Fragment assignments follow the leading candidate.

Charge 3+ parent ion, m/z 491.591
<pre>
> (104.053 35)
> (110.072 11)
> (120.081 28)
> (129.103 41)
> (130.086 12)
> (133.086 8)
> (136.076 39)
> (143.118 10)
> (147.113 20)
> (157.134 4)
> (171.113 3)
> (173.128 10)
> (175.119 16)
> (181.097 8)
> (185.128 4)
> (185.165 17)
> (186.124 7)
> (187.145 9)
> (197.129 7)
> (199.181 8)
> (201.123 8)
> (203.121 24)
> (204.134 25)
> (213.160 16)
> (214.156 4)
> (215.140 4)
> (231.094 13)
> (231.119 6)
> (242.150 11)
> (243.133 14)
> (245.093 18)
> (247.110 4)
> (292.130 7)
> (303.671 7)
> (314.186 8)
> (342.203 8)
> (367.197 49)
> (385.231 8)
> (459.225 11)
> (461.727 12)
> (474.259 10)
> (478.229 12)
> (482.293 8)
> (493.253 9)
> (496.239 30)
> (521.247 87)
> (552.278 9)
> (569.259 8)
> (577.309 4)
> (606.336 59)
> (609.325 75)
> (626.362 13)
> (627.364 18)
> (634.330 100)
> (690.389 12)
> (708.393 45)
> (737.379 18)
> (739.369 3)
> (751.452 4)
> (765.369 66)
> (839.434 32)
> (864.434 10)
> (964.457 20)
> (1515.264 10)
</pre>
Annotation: y1 at 147.11, y2 at 204.13, y3 at 367.20, y4 at 496.24, y5 at 609.33, y6 at 708.39, y7 at 839.43, b5 at 521.25, b6 at 634.33, b7 at 765.37, b8 at 864.43, y1-H2O at 129.10, y1-NH3 at 130.09, y2-H2O at 186.12, y4-H2O at 478.23, a5 at 493.25, a6 at 606.34, a7 at 737.38, internal GI-CO at 143.12, internal GI at 171.11, internal VL-CO at 185.17, internal VL at 213.16, internal LE-CO at 215.14, internal LE at 243.13, internal VLE at 342.20, imm M at 104.05, imm Y at 136.08
Potential peptides:
1. RYGSGIMVLEYGK (prob. 99%)
Modified residues: none
Molecular formula: C66H105N17O19S
Theoretical neutral mass: 1471.7493 Da
Share of listed intensity explained: 69%
Bond coverage: 8 of 12
Residues whose order the peaks leave open: R1-G5

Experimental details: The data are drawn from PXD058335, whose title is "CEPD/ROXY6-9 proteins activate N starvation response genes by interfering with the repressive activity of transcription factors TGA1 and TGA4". Material from Arabidopsis thaliana was analysed. Recorded for this sample: strain: Col-0; material: root; treatment: biotin 150 µM, 1 h; extract: streptavidin pull-down of biotinylated proteins. Enzyme used for proteolysis: trypsin. These spectra were measured on Q Exactive HF. Note that fragments of known charge are reported as if singly charged.